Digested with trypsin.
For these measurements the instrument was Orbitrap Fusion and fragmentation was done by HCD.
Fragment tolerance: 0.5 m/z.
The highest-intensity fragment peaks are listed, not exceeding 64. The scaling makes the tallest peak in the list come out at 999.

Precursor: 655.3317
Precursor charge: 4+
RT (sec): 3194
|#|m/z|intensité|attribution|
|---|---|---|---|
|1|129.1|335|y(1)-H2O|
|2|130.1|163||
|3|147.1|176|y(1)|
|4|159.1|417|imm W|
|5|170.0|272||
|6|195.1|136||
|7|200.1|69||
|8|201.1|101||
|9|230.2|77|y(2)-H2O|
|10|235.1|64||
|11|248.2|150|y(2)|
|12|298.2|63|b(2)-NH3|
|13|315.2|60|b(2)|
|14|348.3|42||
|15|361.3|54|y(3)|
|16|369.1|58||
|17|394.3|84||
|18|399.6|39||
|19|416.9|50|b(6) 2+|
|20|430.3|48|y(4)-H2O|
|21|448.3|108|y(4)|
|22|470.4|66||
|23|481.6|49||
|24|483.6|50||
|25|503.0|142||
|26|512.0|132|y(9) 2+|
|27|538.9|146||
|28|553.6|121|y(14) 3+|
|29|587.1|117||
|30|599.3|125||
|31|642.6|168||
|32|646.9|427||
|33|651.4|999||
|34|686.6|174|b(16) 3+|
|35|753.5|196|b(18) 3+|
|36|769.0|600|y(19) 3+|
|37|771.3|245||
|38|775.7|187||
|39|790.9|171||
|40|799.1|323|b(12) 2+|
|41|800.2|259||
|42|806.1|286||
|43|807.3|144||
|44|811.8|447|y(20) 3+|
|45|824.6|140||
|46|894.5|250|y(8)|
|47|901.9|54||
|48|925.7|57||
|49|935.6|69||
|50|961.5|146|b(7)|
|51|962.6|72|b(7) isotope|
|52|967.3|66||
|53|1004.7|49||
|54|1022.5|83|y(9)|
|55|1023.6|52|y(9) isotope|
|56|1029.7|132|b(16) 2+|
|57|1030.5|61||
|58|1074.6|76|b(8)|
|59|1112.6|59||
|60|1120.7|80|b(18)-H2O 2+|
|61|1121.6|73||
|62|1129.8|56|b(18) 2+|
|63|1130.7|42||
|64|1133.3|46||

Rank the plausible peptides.
1. WQVRFDELKEQHQSMDISLTK | high, 99%

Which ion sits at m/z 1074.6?
The peak at m/z 1074.6 is b(8): the first 8 residues (WQVRFDEL), charge 1+.